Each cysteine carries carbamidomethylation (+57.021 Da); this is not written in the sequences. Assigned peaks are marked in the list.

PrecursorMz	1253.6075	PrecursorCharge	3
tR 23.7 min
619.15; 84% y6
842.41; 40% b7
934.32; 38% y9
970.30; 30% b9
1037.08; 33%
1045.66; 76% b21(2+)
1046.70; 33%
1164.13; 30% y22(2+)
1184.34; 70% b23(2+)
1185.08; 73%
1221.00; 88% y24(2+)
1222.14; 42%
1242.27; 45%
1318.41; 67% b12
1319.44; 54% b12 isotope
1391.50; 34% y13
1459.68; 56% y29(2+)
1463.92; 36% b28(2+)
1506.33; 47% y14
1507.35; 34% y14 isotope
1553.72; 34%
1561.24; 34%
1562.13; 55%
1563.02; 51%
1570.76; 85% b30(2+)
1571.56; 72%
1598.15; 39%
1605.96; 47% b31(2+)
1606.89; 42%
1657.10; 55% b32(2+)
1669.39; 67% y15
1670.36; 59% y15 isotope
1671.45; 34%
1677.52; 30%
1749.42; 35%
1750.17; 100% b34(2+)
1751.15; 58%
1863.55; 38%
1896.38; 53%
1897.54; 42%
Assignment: LGREWSLGANYAGGPFSVGAVYDQSNQTTIATADNK (high)
Molecular formula: C164H248N46O56
Theoretical neutral mass: 3757.7972 Da
Precursor mass error: +0.9 ppm
Bonds covered: 13 of 35
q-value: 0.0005
Precursor neutral mass: 3757.801 Da
Order not shown by the fragments: L1-L7, G8-A9, N10-A12, P15-V21, Q24-Q27, T29-I30, A33-D34, N35-K36

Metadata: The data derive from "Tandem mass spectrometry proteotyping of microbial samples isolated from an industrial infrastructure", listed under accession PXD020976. The proteins underwent trypsin digestion. MS used: LTQ Orbitrap. MS2 resolution: low (0.5 m/z tolerance).